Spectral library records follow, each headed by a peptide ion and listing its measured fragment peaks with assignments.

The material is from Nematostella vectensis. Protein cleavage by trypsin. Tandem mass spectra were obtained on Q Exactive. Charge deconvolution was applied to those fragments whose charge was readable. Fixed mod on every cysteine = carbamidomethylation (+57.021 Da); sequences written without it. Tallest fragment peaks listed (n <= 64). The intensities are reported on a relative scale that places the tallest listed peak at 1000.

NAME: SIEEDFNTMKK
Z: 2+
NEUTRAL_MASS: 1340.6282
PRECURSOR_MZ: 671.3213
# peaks
97.93 ... 11; 102.06 ... 12 <imm. E>; 104.05 ... 13 <imm. M>; 110.07 ... 43; 120.08 ... 57 <imm. F>; 128.11 ... 24; 129.10 ... 306 <y1-H2O>; 130.09 ... 56 <y1-NH3>; 132.88 ... 10; 136.08 ... 18
147.11 ... 110 <y1>; 173.13 ... 1000 <a2>; 175.12 ... 24; 186.12 ... 24; 201.12 ... 272 <b2>; 204.13 ... 22; 205.10 ... 11; 215.14 ... 12; 226.12 ... 15; 228.13 ... 60
228.17 ... 16; 231.10 ... 12 <EE-CO internal>; 241.08 ... 22 <EE-H2O internal>; 249.42 ... 11; 259.09 ... 41 <EE internal>; 260.20 ... 25; 275.21 ... 42 <y2>; 280.74 ... 10; 285.19 ... 12; 329.18 ... 12
330.17 ... 42 <b3>; 331.23 ... 13; 337.93 ... 10; 341.22 ... 65; 356.11 ... 17 <EED-H2O internal>; 374.12 ... 12 <EED internal>; 395.23 ... 17; 412.25 ... 130; 472.28 ... 18; 507.30 ... 23 <y4>
525.34 ... 16; 529.76 ... 12; 621.34 ... 18 <y5>; 628.31 ... 11; 641.27 ... 11; 662.83 ... 17; 668.83 ... 13; 703.35 ... 14; 761.82 ... 15; 768.41 ... 108 <y6>
851.40 ... 14; 852.34 ... 15; 883.43 ... 132 <y7>; 994.46 ... 16 <y8-H2O>; 1012.47 ... 202 <y8>; 1123.51 ... 318 <y9-H2O>; 1124.50 ... 18 <y9-NH3>; 1141.52 ... 506 <y9>; 1341.65 ... 623
Estimated probability: 99%

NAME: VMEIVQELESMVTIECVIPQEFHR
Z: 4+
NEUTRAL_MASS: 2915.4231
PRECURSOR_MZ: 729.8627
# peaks
201.12 ... 20 <VT internal>; 203.12 ... 93 <a2>; 210.02 ... 10; 215.14 ... 58 <TI internal>; 219.08 ... 16 <SM internal>; 231.12 ... 57 <b2>; 232.11 ... 10 <CV-CO internal>; 240.10 ... 11 <QE-H2O internal>; 243.13 ... 63 <EI internal>; 258.11 ... 20 <QE internal>
260.11 ... 14 <CV internal>; 286.14 ... 17; 312.18 ... 13 <y2>; 330.11 ... 13; 338.51 ... 11; 342.20 ... 11 <EIV internal>; 350.69 ... 17; 357.18 ... 20 <VQE internal>; 358.94 ... 12; 360.16 ... 70 <b3>
360.48 ... 11; 371.14 ... 15 <ECV-H2O internal>; 374.17 ... 17 <MEI internal>; 389.15 ... 22 <ECV internal>; 404.17 ... 11; 411.22 ... 14; 459.24 ... 21 <y3>; 470.26 ... 19 <EIVQ internal>; 473.24 ... 72 <b4>; 502.23 ... 24 <IECV internal>
504.21 ... 15 <TIEC internal>; 572.31 ... 41 <b5>; 584.28 ... 12 <y9-H2O²⁺>; 585.27 ... 19; 588.28 ... 22 <y4>; 599.31 ... 16; 603.28 ... 22; 628.34 ... 15; 650.32 ... 12; 700.37 ... 19 <b6>
714.35 ... 31 <y11²⁺>; 716.35 ... 42 <y5>; 764.88 ... 65 <y12²⁺>; 813.40 ... 1000 <y6>; 814.92 ... 19; 829.41 ... 113 <b7>; 926.48 ... 180 <y7>; 942.50 ... 16 <b8>; 1025.55 ... 90 <y8>; 1140.57 ... 16 <b10-H2O>
1141.56 ... 13 <b10-NH3>; 1144.57 ... 13; 1185.59 ... 79 <y9>; 1314.62 ... 145 <y10>; 2509.61 ... 15
Estimated probability: 99%

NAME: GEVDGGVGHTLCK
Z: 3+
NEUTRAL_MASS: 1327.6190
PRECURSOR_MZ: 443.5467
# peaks
96.04 ... 92; 101.07 ... 117; 102.06 ... 243 <imm. E>; 104.05 ... 40; 110.07 ... 289 <imm. H>; 116.02 ... 44; 120.08 ... 186; 124.04 ... 232; 129.10 ... 955 <y1-H2O>; 130.09 ... 215 <y1-NH3>
133.04 ... 152 <imm. C(cam)>; 136.08 ... 355; 141.07 ... 756; 147.11 ... 369 <y1>; 156.08 ... 35; 159.08 ... 1000 <a2>; 169.10 ... 113; 171.08 ... 35; 173.06 ... 87 <DG internal>; 175.09 ... 36
175.12 ... 127; 183.11 ... 108; 185.13 ... 38; 187.07 ... 909 <b2>; 187.11 ... 140 <VD-CO internal>; 189.07 ... 44; 197.13 ... 44 <TL-H2O internal>; 203.08 ... 38; 215.10 ... 128 <VD internal>; 215.14 ... 36 <TL internal>
230.08 ... 281 <DGG internal>; 234.09 ... 84; 240.13 ... 52; 244.17 ... 47; 266.16 ... 41; 283.14 ... 98; 284.17 ... 40; 301.15 ... 92; 307.14 ... 276 <y2>; 329.15 ... 74 <VDGG internal>
333.12 ... 45; 348.20 ... 36; 349.18 ... 41 <y6-H2O²⁺>; 403.23 ... 51; 407.71 ... 50 <y7²⁺>; 420.23 ... 104 <y3>; 445.20 ... 42; 455.73 ... 114 <y9-H2O²⁺>; 476.30 ... 46; 494.31 ... 206
500.23 ... 43; 521.28 ... 175 <y4>; 571.32 ... 266; 571.78 ... 188 <y11²⁺>; 658.33 ... 36 <y5>; 682.37 ... 113; 715.36 ... 801 <y6>; 782.35 ... 39; 871.44 ... 199 <y8>; 928.47 ... 830 <y9>
1025.48 ... 224 <y10-H2O>; 1043.49 ... 780 <y10>; 1066.61 ... 81; 1167.65 ... 57
Estimated probability: 99%